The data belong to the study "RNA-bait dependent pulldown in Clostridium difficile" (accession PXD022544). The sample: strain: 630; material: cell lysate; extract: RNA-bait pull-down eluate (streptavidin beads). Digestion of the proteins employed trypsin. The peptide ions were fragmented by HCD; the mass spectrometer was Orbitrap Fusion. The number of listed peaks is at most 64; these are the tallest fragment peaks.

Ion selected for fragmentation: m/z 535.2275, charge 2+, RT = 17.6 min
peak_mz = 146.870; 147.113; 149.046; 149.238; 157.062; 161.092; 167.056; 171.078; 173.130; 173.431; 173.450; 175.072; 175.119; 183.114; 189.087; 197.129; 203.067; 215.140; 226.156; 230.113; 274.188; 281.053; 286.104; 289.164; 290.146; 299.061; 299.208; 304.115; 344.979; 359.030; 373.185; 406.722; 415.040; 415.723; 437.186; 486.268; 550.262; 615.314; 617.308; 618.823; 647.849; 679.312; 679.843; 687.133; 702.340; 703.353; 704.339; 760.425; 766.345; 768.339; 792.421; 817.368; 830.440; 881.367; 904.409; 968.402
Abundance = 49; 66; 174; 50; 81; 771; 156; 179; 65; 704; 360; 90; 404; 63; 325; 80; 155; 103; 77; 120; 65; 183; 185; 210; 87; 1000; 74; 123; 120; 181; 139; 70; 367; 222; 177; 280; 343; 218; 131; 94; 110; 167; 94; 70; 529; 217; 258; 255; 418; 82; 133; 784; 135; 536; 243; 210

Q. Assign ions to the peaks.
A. {"a2": 161.092, "b2-H2O": 171.078, "y1": 175.119, "b2": 189.087, "b3-H2O": 286.104, "y2": 290.146, "b3": 304.115, "y3-CH4SO": 373.185, "y3": 437.186, "y4-CH4SO": 486.268, "y4": 550.262, "y5-CH4SO": 615.314, "y5": 679.312, "y6-CH4SO": 702.340, "y6": 766.345, "y7-CH4SO": 817.368, "y7": 881.367, "y8-CH4SO": 904.409, "y8": 968.402}

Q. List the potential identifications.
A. TSDSELM(+15.99)DR
Match confidence: very strong

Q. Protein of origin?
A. Peptidase, U32 family (CD630_07030, Q189P9), residues 387 to 395.